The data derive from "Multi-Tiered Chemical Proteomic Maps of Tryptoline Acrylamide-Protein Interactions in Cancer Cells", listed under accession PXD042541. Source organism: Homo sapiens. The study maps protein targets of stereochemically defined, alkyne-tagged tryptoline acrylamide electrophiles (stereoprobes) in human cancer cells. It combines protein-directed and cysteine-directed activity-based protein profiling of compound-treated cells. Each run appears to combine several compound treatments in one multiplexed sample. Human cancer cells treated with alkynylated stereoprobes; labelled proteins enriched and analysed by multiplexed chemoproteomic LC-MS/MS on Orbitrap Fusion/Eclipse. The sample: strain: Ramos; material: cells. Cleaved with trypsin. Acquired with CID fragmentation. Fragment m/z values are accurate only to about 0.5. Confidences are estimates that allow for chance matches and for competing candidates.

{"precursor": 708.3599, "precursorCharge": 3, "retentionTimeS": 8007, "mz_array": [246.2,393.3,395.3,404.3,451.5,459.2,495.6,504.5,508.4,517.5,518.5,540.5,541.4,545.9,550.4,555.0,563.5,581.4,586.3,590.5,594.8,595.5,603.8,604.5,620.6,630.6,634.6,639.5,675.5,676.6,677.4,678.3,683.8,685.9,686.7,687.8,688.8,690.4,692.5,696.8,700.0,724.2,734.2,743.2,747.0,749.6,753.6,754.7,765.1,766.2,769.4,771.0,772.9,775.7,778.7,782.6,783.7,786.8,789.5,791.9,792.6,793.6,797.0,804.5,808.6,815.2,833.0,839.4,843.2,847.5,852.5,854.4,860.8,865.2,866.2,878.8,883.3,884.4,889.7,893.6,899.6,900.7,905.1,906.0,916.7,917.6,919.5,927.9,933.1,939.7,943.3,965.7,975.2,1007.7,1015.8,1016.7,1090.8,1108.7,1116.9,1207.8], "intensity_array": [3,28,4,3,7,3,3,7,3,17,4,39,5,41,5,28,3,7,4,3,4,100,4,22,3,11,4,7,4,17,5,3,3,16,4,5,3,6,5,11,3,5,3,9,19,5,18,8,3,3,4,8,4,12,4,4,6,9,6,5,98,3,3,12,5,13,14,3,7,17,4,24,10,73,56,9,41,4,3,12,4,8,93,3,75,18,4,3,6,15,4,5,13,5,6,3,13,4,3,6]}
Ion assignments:
ion	m/z
y2 +AR	246.2
y3 +F	393.3
y4 +F	540.5
y5 +V	639.5
y6 +N	753.6
y7 +Y	916.7
y8 +V	1015.8
y8^2	508.4
y9 +T	1116.9
b3 +(+304.21)-LSE	634.6
b4 +D	749.6
b5 +E	878.8
b6 +E	1007.7
b7 +T	1108.7
b7^2	555.0
b8 +V	1207.8
b8^2	604.5
b9^2 +Y	685.9
b10^2 +N	743.2
b11^2 +V	792.6
b13^2 +FF	939.7
b14^2 +A	975.2
b7-H2O^2	545.9
b8-H2O^2	595.5
y4 M+1	541.4
y6 M+1	754.7
y7 M+1	917.6
y8 M+1	1016.7
Proposed sequence: (+304.21)-LSEDEETVYNVFFAR
Confidence: probable
Modified residues: a TMTpro tag on the N-terminus
Formula: C90[13C]7H144N20[15N]2O31
Precursor mass error: +1.7 ppm
Explained intensity: 46%
Cleavages seen: 12 of 14
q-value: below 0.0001
Protein: Transcription termination factor 2 (TTF2, Q9UNY4)
Location: 847-861
Organism: Homo sapiens
Observed mass: 2122.058 Da
Order not fixed by the main ion series: L1-E3